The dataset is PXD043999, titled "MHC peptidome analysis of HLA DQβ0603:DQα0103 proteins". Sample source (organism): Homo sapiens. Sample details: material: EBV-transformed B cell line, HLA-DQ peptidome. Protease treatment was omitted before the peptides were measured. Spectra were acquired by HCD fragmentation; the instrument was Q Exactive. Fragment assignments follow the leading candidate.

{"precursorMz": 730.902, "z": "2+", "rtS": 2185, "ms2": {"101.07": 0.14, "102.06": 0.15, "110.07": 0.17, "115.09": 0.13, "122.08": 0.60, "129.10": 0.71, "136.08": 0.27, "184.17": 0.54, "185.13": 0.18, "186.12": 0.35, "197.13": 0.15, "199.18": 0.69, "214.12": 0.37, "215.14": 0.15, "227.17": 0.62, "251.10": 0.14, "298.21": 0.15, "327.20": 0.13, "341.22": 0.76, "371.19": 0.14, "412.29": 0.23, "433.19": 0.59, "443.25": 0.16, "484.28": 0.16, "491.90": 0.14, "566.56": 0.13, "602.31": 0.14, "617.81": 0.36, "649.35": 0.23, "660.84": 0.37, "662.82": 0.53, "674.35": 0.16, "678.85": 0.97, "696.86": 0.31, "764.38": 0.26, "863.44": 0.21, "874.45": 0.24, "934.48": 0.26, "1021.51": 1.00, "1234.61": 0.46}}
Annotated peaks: 649.35 is y6+; 764.38 is y7+ +D; 863.44 is y8+ +V; 934.48 is y9+ +A; 1021.51 is y10+ +S; 617.81 is y12++ +NV; 227.17 is b2+ +IL; 341.22 is b3+ +N; 199.18 is a2+; 327.20 is int(LNV); 102.06 is immonium E
Top hit: ILNVSAVDKSTGKE [high]
Modified residues: none
Calculated mass: 1459.7882 Da
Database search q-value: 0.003
From protein: Heat shock cognate 71 kDa protein (HSPA8, P11142)
Residues the ladder does not order: K9-E14